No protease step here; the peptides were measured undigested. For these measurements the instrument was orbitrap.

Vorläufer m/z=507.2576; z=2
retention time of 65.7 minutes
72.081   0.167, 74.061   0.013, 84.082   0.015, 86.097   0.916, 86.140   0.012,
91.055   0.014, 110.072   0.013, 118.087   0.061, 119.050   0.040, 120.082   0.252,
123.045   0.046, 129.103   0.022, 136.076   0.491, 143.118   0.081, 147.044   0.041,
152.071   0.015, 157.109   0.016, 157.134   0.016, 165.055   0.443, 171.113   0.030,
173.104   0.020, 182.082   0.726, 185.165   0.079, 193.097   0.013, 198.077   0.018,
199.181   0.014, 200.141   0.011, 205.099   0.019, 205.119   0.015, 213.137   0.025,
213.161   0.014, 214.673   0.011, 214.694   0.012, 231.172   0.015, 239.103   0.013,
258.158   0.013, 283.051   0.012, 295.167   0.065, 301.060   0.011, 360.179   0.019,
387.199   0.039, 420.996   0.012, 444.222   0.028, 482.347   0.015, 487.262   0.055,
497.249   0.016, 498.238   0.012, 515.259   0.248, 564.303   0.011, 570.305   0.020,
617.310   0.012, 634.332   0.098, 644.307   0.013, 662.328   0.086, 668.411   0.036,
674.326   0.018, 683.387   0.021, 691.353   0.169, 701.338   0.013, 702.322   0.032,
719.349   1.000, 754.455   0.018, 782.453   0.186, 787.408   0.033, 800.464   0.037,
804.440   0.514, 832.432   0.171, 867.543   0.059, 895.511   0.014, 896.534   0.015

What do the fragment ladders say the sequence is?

For precursor m/z 507.2576 and charge 2+: neutral mass 1012.501 Da.

Reading the b ions from the N-terminus, with a proton (1.007) as the start:
b2 258.158: +257.151 = a gap, perhaps E + K, or R + T
b3 387.199: +129.041 = E
b4 444.222: +57.023 = G
b5 515.259: +71.037 = A
b6 662.328: +147.069 = F
b7 719.349: +57.021 = G
b8 832.432: +113.083 = L/I
From the final b ion to the full peptide (MH+, water subtracted): 163.07 = Y

Reading, N- to C-terminus: [257.151 Da]EGAFGLY (unresolved stretches are given as masses). Leu and Ile weigh the same, so both are written L.

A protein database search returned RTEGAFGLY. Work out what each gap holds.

The gap of 257.151 is RT, calculated 257.149.
The whole peptide comes to 1012.498 Da, against 1012.501 measured.

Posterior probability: 99%
Annotation: 719.349 is b7; 86.097 is imm(L/I); 182.082 is y1; 804.440 is a8; 136.076 is imm(Y); 120.082 is imm(F); 515.259 is b5; 832.432 is b8; 691.353 is a7; 634.332 is a6; 662.328 is b6; 143.118 is int. GL-CO; 295.167 is y2; 487.262 is a5; 387.199 is b3; 702.322 is b7-NH3; 171.113 is int. GL; 444.222 is b4; 205.099 is int. FG; 360.179 is b7^2; 497.249 is b5-H2O; 74.061 is imm(T); 701.338 is b7-H2O; 258.158 is b2